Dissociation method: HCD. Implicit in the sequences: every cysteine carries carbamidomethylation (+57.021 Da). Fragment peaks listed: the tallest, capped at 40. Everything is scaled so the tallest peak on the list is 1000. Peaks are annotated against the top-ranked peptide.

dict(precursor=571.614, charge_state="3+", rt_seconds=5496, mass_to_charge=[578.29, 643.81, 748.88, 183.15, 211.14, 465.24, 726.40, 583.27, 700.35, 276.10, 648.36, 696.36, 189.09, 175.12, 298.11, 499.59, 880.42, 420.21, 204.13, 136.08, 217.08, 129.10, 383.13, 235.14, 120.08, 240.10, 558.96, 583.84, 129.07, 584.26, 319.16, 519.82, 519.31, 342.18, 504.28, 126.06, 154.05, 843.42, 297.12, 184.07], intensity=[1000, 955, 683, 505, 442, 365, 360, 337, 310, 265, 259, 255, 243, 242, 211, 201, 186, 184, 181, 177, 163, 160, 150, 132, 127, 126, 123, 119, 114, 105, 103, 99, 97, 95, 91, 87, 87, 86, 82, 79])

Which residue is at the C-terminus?
R (arginine).

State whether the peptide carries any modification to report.
No.

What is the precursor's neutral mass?
Using (m/z − 1.00728) × 3, the mass is 1711.820 Da.

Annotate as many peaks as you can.
y1	175.12
y4	504.28
y8 2+	465.24
y10 2+	578.29
y11 2+	643.81
y12 2+	700.35
y13 2+	748.88
y13 3+	499.59
b2	217.08
a2	189.09
int(PI-CO)	183.15
int(PI)	211.14
int(PIM)	342.18

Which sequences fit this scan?
SEPIMPEPGRDETVR 99%